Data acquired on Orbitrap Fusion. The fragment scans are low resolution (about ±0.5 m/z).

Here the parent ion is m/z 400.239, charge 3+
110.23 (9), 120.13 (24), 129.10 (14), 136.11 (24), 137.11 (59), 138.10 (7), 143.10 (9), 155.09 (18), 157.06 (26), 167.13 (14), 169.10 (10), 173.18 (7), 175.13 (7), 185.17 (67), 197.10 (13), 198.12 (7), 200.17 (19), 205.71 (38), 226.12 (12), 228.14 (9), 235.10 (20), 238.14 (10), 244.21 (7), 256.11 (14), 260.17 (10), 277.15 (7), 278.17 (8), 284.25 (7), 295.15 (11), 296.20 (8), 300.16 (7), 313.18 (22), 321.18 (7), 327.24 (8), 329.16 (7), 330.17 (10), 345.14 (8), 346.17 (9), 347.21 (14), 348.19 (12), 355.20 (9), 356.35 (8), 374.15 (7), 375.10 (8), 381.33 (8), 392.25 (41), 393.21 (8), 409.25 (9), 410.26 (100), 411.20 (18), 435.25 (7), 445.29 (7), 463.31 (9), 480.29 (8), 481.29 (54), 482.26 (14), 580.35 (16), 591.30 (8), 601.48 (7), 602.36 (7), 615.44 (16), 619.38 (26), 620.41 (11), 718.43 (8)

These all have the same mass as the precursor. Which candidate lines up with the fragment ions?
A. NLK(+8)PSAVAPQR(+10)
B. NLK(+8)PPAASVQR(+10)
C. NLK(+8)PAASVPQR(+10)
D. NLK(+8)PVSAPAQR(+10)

(A)
Matched ions (b and y): 10 for A, 5 for B, 7 for C and 7 for D.

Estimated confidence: secure, 99%
Peak labels: 185.17 -> y1 +R(+10), 313.18 -> y2 +Q, 157.06 -> y2++, 410.26 -> y3 +P, 205.71 -> y3++, 481.29 -> y4 +A, 580.35 -> y5 +V, 228.14 -> b2 +NL, 619.38 -> b6, 718.43 -> b7 +V, 167.13 -> y1-H2O, 295.15 -> y2-H2O, 392.25 -> y3-H2O, 463.31 -> y4-H2O, 347.21 -> b3-NH3, 200.17 -> a2, 411.20 -> y3 isotope, 482.26 -> y4 isotope, 620.41 -> b6 isotope